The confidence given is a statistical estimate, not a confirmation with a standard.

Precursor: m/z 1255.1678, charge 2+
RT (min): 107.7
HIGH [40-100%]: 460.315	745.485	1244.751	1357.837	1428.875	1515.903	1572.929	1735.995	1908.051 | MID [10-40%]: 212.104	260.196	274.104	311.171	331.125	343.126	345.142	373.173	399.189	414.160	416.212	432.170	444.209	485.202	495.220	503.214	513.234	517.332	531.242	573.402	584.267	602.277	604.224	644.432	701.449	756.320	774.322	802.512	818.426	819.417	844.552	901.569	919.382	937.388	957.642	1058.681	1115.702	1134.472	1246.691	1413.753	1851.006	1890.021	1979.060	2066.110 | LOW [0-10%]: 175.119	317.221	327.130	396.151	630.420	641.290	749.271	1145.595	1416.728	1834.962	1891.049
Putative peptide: AVSDASAGDYGSAIE(cam)TLVTAISLIK (75%)
Measured neutral mass: 2508.321 Da
Peak identities:
mz,ion
260.20,y2
274.10,int(SDA)
331.13,int(SAGD)
345.14,int(DASA)
373.17,b4
416.21,a5
444.21,b5
460.32,y4
513.23,b6-H2O
531.24,b6
573.40,y5
584.27,b7-H2O
602.28,b7
641.29,b8-H2O
644.43,y6
745.49,y7
756.32,b9-H2O
774.32,b9
844.55,y8
919.38,b10-H2O
937.39,b10
957.64,y9
1058.68,y10
1134.47,b13-H2O
1244.75,y11
1357.84,y12
1428.88,y13
1515.90,y14
1572.93,y15
1736.00,y16
1851.01,y17
1890.02,y18-H2O
1908.05,y18
1979.06,y19
2066.11,y20

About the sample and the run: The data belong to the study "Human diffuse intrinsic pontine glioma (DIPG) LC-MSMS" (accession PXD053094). Taxonomy: Homo sapiens. Sample details: material: anti-Flag immunoprecipitate from whole-cell lysate; extract: Flag affinity pull-down, SDS-PAGE gel bands. The peptides result from digestion with trypsin. For these measurements the instrument was Q Exactive HF and fragmentation was done by HCD.